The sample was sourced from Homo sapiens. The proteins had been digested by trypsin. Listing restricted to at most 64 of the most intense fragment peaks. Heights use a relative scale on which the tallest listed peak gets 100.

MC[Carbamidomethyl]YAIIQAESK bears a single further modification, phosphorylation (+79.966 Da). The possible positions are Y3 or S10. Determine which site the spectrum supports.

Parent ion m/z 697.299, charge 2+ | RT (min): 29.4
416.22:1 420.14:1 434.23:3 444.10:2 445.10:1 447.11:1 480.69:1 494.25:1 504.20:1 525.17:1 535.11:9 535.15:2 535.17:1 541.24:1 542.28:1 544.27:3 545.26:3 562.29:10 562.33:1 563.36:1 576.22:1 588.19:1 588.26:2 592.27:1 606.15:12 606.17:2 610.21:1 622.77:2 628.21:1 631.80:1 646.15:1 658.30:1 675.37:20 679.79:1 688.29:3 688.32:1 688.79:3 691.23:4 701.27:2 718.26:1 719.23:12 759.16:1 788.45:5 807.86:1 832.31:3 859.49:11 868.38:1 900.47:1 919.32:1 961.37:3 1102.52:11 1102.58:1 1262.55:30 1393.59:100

Y3, not S10, is consistent with b4 at 606.15, y6 at 675.37 and b5 at 719.23. The peptide is MC[Carbamidomethyl]Y[Phospho]AIIQAESK, with the modification on Y3.

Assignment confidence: confident
Fragment matches:
  562.29 y5
  675.37 y6
  788.45 y7
  859.49 y8
  1102.52 y9
  1262.55 y10
  535.11 b3
  606.15 b4
  719.23 b5
  832.31 b6
  416.22 y4-H2O
  545.26 y5-NH3
  622.77 y10-H2O++
  688.29 prec-H2O++
  688.79 prec-NH3++
  1393.59 prec
  541.24 internal Y[Phospho]AII
  588.19 internal C[Carbamidomethyl]Y[Phospho]AI